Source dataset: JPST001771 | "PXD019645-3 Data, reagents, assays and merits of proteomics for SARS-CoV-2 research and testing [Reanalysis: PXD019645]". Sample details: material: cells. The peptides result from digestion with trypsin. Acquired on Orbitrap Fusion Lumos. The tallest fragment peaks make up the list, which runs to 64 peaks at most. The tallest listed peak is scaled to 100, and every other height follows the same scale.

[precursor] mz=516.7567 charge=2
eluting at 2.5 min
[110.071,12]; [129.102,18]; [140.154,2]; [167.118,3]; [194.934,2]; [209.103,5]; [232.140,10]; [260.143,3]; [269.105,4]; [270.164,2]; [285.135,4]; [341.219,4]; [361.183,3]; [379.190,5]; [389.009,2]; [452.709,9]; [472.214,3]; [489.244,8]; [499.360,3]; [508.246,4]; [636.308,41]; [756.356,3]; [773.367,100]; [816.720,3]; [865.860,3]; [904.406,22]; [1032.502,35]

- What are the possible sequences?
  KMHFQEGR
Confidence in the match: near certain

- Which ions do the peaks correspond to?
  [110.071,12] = immonium H; [129.102,18] = n/a; [140.154,2] = n/a; [167.118,3] = n/a; [194.934,2] = n/a; [209.103,5] = n/a; [232.140,10] = y2; [260.143,3] = b2; [269.105,4] = internal MH; [270.164,2] = n/a; [285.135,4] = internal HF; [341.219,4] = n/a; [361.183,3] = y3; [379.190,5] = b3-H2O; [389.009,2] = n/a; [452.709,9] = y7(2+); [472.214,3] = y4-NH3; [489.244,8] = y4; [499.360,3] = n/a; [508.246,4] = parent-NH3(2+); [636.308,41] = y5; [756.356,3] = n/a; [773.367,100] = y6; [816.720,3] = n/a; [865.860,3] = n/a; [904.406,22] = y7; [1032.502,35] = parent

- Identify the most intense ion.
  The signal at m/z 773.367 is annotated y6: the last 6 residues (HFQEGR), charge 1+.